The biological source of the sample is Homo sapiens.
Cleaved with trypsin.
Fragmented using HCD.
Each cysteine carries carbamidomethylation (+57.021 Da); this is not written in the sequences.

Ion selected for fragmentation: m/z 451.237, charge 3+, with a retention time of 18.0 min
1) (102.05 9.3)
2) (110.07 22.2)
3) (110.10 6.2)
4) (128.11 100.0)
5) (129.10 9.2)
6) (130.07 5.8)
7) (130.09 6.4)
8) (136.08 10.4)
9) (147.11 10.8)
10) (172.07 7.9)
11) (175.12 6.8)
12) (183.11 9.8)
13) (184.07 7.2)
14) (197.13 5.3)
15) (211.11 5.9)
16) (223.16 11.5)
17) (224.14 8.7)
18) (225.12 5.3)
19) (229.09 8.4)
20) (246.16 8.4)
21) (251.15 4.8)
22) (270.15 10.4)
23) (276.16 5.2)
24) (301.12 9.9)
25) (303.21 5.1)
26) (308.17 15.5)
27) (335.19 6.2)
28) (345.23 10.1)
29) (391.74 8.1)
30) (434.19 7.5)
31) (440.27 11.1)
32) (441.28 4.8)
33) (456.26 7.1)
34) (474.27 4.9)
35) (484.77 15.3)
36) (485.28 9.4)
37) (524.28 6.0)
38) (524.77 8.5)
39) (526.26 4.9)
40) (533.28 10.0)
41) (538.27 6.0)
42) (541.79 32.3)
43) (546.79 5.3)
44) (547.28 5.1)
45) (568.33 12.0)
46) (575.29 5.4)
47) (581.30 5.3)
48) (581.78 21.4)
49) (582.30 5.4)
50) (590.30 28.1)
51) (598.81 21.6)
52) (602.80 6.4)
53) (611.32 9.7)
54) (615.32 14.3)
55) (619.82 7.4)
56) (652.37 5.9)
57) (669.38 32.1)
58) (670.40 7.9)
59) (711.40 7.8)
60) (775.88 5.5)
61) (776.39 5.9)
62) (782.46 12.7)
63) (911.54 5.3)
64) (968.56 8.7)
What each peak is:
  147.11 y1 +K
  303.21 y2 +R
  440.27 y3 +H
  568.33 y4 +Q
  669.38 y5 +T
  335.19 y5++
  782.46 y6 +I
  391.74 y6++
  456.26 y7++ +E
  484.77 y8++ +G
  541.79 y9++ +N
  598.81 y10++ +N
  270.15 b2 +(+42.01)-LN
  129.10 y1-H2O
  130.09 y1-NH3
  276.16 y4-NH3++
  533.28 y9-NH3++
  590.30 y10-NH3++
  128.11 a1
  172.07 internal NG
  229.09 internal NN
  301.12 internal NGE
  102.05 E immonium
  110.07 H immonium
Top hit: (+42.01)-LNNGEITQHRK
Posterior probability: 90%
Chemical formula: C56H94N20O19 | Share of listed intensity explained: 57% | Bonds covered: 10 of 10 | Taxon: Homo sapiens | Neutral mass: 1350.689 Da | Residues the ladder does not order: none